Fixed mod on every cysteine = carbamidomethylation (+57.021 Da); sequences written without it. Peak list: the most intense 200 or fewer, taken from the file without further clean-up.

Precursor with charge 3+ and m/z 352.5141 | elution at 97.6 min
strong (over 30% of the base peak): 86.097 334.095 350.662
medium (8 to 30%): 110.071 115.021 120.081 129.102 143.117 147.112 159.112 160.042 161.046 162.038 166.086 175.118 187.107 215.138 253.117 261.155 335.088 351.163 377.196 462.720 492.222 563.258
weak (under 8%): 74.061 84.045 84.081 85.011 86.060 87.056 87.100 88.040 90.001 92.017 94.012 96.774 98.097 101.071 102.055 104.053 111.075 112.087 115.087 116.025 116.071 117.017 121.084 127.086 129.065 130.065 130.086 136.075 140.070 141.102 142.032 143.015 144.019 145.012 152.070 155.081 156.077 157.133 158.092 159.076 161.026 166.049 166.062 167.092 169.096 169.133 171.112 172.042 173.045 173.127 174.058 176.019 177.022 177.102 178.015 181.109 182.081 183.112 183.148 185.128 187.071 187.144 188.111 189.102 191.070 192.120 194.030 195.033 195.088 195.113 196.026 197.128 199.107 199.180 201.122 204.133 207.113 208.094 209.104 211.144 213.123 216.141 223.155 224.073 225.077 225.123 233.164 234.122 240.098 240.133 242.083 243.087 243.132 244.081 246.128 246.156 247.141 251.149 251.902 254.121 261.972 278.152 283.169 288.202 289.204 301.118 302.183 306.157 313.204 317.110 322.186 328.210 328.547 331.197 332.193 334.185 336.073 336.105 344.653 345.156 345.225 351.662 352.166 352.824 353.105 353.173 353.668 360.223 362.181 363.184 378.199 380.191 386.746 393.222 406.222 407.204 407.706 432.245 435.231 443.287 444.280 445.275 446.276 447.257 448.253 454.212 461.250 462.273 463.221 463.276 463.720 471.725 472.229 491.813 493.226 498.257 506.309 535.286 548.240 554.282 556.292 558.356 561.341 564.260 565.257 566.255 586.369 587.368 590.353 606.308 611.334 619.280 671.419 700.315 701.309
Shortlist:
1) LEIHADAMR (99%)
PTMs: none | Formula: C44H74N14O14S | Monoisotopic mass: 1054.5230 Da | Bond coverage: 8 of 8 | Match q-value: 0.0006 | Residues the ladder does not order: none
Fragment matches:
175.118	y_1
306.157	y_2
377.196	y_3
189.102	y_3(2+)
492.222	y_4
563.258	y_5
700.315	y_6
350.662	y_6(2+)
407.204	y_7(2+)
471.725	y_8(2+)
243.132	b_2
247.141	b_4(2+)
158.092	y_1-NH3
462.720	y_8-H2O(2+)
225.123	b_2-H2O
215.138	a_2
322.186	int IHA
362.181	int EIH-H2O
380.191	int EIH
84.045	immonium E-H2O
86.097	immonium L/I
88.040	immonium D
102.055	immonium E
104.053	immonium M
110.071	immonium H
112.087	immonium R-NH3
87.100	immonium L/I M+1
111.075	immonium H M+1
216.141	a_2 M+1
351.163	y_6(2+) M+1
351.662	y_6(2+) M+2
352.166	y_6(2+) M+3
363.184	int EIH-H2O M+1
378.199	y_3 M+1
407.706	y_7(2+) M+1
463.221	y_8-H2O(2+) M+1
463.720	y_8-H2O(2+) M+2
472.229	y_8(2+) M+1
493.226	y_4 M+1
564.260	y_5 M+1

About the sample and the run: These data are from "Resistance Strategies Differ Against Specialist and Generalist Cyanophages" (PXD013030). The sample: organism: Synechococcus; treatment: cyanophage infection. Enzymatic digestion was performed using trypsin. Acquired on Q Exactive with HCD.